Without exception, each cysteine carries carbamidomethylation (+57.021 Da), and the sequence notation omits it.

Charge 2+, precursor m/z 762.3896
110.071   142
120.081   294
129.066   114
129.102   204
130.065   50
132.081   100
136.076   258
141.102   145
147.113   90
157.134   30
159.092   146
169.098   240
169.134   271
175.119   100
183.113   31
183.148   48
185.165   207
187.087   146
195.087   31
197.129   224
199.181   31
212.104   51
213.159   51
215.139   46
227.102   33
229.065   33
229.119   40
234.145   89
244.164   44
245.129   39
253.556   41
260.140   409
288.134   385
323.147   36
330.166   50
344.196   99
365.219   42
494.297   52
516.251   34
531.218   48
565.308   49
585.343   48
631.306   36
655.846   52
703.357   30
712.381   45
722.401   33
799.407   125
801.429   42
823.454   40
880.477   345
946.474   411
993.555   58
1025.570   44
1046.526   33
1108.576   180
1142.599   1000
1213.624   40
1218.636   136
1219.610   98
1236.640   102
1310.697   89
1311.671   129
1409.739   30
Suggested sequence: TWQDIGTLDFLSK
Confidence: high
Also possible: nothing close
PTMs: none
Error: -1.4 ppm
Cleavages seen: 9 of 12
Organism: Nematostella vectensis
Observed mass: 1522.765 Da
Residues the ladder does not order: T1-W2, L8-D9, F10-L11
Fragment annotation:
mz,ion
147.113,y1
234.145,y2
494.297,y4
722.401,y6
823.454,y7
880.477,y8
993.555,y9
1108.576,y10
1236.640,y11
288.134,b2
531.218,b4
129.102,y1-H2O
1218.636,y11-H2O
1219.610,y11-NH3
703.357,y12-NH3++
260.140,a2
330.166,internal TLD
120.081,F immonium
159.092,W immonium

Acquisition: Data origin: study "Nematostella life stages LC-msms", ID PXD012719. The sample material stems from Nematostella vectensis. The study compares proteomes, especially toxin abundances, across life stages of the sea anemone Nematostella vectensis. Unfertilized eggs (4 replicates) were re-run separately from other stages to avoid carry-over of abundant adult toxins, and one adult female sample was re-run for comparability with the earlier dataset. Digestion of the proteins employed trypsin. The mass spectrometer was Q Exactive. Fragment peaks have been charge-reduced to 1+ wherever their charge could be determined.